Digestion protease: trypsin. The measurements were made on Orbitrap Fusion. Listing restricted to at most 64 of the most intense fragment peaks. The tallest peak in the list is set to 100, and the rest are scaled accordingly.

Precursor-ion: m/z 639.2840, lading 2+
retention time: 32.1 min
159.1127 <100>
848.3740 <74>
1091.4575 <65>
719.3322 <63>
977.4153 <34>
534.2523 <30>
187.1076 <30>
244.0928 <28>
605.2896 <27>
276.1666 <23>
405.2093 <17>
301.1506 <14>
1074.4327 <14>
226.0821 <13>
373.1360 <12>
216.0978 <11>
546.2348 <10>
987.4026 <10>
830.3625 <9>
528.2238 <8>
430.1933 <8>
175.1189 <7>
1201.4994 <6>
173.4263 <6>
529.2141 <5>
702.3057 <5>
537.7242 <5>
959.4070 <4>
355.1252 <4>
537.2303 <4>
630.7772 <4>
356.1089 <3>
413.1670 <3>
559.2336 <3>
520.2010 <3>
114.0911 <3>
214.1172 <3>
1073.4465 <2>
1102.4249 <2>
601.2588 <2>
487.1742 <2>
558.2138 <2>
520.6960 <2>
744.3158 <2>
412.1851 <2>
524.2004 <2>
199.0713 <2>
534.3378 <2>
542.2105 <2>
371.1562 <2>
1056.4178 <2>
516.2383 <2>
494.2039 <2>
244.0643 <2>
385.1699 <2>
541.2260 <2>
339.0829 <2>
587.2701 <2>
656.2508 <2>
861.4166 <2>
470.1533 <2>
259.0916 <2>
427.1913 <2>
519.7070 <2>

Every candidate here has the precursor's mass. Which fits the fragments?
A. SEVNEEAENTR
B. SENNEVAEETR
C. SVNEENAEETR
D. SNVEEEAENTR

SVNEENAEETR, listed as C.

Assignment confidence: 0.99
Interpreted peaks:
175.1189 → y1
276.1666 → y2
405.2093 → y3
534.2523 → y4
605.2896 → y5
719.3322 → y6
848.3740 → y7
977.4153 → y8
1091.4575 → y9
546.2348 → y9^2+
187.1076 → b2
301.1506 → b3
430.1933 → b4
559.2336 → b5
744.3158 → b7
516.2383 → y4-H2O
702.3057 → y6-NH3
830.3625 → y7-H2O
959.4070 → y8-H2O
1073.4465 → y9-H2O
1074.4327 → y9-NH3
537.2303 → y9-H2O^2+
537.7242 → y9-NH3^2+
412.1851 → b4-H2O
413.1670 → b4-NH3
541.2260 → b5-H2O
542.2105 → b5-NH3
656.2508 → b6-NH3
159.1127 → a2
214.1172 → internal VN
216.0978 → internal NE-CO
226.0821 → internal NE-H2O
244.0928 → internal NE
259.0916 → internal EE
355.1252 → internal NEE-H2O
373.1360 → internal NEE